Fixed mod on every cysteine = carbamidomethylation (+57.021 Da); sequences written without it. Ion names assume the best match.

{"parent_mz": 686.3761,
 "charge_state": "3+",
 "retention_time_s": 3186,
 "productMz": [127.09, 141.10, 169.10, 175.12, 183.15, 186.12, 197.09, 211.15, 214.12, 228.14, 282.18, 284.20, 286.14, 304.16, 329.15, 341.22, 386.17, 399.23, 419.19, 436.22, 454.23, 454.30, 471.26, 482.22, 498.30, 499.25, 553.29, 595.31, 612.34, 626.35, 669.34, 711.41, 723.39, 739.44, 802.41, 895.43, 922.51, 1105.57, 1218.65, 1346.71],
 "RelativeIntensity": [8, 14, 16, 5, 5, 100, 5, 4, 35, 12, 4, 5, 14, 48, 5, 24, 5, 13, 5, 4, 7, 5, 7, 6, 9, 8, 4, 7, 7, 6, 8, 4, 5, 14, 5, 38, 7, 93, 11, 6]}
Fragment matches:
175.12	y1
304.16	y2
419.19	y3
669.34	y5
895.43	y7
1105.57	y9
553.29	y9 2+
1218.65	y10
1346.71	y11
723.39	y12 2+
922.51	y16 2+
214.12	b2
329.15	b3
386.17	b4
499.25	b5
612.34	b6
711.41	b7
197.09	b2-NH3
482.22	b5-NH3
595.31	b6-NH3
186.12	a2
471.26	a5
183.15	int(LP-CO)
211.15	int(LP)
228.14	int(VQ)
284.20	int(GLL)
286.14	int(DGL)
341.22	int(LVQ)
399.23	int(DGLL)
454.30	int(LLVQ)
Peptide call: NVDGLLVQLPLPEHIDER
Certainty: 0.99
Bonds covered: 13 of 17
From protein: Bifunctional methylenetetrahydrofolate dehydrogenase/cyclohydrolase, mitochondrial (MTHFD2, P13995)
Location: 125-142
Species: Homo sapiens
Measured neutral mass: 2056.106 Da

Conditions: In terms of species, the sample is from Homo sapiens. Precursors were fragmented using HCD.